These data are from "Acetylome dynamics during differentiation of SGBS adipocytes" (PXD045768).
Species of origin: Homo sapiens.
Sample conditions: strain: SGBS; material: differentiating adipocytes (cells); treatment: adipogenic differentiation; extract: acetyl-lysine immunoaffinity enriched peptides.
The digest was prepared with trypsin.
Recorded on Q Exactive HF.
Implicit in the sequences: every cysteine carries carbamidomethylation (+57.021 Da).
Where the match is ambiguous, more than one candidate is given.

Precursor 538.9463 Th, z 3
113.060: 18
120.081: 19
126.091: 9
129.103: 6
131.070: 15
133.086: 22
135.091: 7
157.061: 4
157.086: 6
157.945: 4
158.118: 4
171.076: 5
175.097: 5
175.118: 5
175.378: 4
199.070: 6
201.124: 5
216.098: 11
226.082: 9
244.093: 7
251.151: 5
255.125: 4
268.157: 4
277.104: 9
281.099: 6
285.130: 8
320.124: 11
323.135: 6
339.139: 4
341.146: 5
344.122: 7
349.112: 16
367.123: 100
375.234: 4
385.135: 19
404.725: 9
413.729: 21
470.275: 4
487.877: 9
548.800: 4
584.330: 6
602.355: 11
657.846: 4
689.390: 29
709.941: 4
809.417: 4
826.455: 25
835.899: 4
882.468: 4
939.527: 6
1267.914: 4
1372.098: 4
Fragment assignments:
* 120.08 = F immonium
* 126.09 = K(ac)-NH3 immonium
* 175.12 = y1
* 216.10 = a2
* 226.08 = b2-H2O
* 244.09 = b2
* 320.12 = internal GFD
* 375.23 = y3
* 404.73 = y7-H2O²⁺
* 413.73 = y7²⁺
* 470.28 = y8²⁺
* 584.33 = y10²⁺
* 602.36 = y5
* 689.39 = y6
* 809.42 = y7-NH3
* 826.46 = y7
* 939.53 = y8
Suggested sequence: NEGFDLLHSGK[Acetyl]SIR (99%)
PTMs: acetylation on K11; Backbone bonds with an ion: 8 of 13; Precursor neutral mass: 1613.817 Da; Peptide ends: one end was not made by the enzyme; Order taken from the database: N1-E2, G3-F4, D5-L6, G10-K11, S12-I13